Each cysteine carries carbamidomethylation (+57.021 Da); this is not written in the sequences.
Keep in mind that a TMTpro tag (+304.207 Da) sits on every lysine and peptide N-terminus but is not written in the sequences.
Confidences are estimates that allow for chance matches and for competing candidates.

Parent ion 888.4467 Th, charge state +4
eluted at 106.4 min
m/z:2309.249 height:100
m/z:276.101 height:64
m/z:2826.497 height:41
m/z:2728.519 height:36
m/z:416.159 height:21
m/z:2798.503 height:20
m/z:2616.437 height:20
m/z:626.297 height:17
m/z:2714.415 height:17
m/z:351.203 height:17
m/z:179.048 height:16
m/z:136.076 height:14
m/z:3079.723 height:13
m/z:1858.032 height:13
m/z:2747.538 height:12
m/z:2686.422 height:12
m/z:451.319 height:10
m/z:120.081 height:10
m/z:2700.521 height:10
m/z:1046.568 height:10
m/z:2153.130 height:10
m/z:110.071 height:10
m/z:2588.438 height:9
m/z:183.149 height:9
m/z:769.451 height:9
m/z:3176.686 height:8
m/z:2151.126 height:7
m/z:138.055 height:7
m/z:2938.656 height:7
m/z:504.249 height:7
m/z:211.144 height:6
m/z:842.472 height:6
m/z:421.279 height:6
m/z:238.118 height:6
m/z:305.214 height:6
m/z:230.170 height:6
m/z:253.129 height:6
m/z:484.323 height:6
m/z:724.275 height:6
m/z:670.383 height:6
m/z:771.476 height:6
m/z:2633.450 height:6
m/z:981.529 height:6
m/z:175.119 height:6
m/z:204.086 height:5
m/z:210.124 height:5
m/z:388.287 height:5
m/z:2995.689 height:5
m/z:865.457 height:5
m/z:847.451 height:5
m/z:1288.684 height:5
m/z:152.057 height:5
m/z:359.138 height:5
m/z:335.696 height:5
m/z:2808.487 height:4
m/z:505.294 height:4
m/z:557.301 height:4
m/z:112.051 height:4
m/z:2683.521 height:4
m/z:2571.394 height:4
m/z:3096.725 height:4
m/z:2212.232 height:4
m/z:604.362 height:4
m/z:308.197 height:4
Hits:
1. AEVSSSIYFHKPRES[Phospho]PPLLPLGT[Phospho]PC - secure
Mods: phosphorylation on S15 and phosphorylation on T23 | Bond coverage: 9 of 24 | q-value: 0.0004 | Precursor neutral mass: 3549.758 Da
Annotation: 110.071 (H immonium); 120.081 (F immonium); 136.076 (Y immonium); 179.048 (y1); 183.149 (PL-28 internal); 211.144 (PL internal); 276.101 (y2); 305.214 (cleaved tag); 308.197 (PPL internal); 359.138 (y3-98); 416.159 (y4-98); 421.279 (PPLL internal); 505.294 (b2); 604.362 (b3); 626.297 (y6-98); 724.275 (y6); 847.451 (b6-18); 865.457 (b6); 1046.568 (y10-98); 1288.684 (b9); 1858.032 (b11); 2309.249 (b15-98); 2616.437 (b18-98); 2686.422 (a18); 2714.415 (b18)

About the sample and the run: The analysed material came from Rattus norvegicus. Sample details: material: hippocampus; time: young adult (8 weeks old at start); extract: phosphopeptide enrichment; tmt mix: ethanol gavage and water gavage rats; fraction: 10. Enzyme used for proteolysis: trypsin. Spectra from Q Exactive HF.